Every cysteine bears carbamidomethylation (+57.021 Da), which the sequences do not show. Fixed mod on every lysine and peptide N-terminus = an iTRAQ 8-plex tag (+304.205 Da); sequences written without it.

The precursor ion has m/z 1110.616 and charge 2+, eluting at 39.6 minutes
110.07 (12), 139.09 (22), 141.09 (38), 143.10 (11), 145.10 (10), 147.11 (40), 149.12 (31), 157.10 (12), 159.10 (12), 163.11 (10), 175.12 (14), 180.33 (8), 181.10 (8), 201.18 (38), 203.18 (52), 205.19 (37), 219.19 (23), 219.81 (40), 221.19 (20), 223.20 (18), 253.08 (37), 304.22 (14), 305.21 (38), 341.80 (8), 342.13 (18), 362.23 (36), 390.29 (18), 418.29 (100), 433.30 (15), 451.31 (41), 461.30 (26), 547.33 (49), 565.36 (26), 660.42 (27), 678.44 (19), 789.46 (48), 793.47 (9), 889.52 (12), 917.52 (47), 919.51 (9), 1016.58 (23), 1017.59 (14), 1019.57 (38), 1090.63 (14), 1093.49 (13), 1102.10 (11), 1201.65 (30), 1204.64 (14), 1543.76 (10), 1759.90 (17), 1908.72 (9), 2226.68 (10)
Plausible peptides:
#1 IELEQVGQPEDINK (0.99)
Mods: only the fixed ones
Molecular formula: C83[13C]14H162N24[15N]2O32
Matched intensity: 43%
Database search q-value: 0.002
Source protein: Nicastrin (C7M84_005693, A0A423TH14)
Protein positions: 373-386
Measured neutral mass: 2219.217 Da
Assignments: 390.29 -> a(1); 418.29 -> b(1); 433.30 -> y(1)-H2O; 451.31 -> y(1); 547.33 -> b(2); 565.36 -> y(2); 660.42 -> b(3); 678.44 -> y(3); 789.46 -> b(4); 793.47 -> y(4); 889.52 -> a(5); 917.52 -> b(5); 1016.58 -> b(6); 1019.57 -> y(6); 1102.10 -> p-NH3 2+; 1201.65 -> b(8); 1204.64 -> y(8); 1543.76 -> y(11)-NH3

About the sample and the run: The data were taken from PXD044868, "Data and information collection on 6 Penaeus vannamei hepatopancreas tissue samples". The origin of the sample is Penaeus vannamei. Conditions of this sample: material: hepatopancreas; treatment: white spot syndrome virus infection; time: 12 h post infection. The proteins had been digested by trypsin. The mass spectrometer was Q Exactive HF.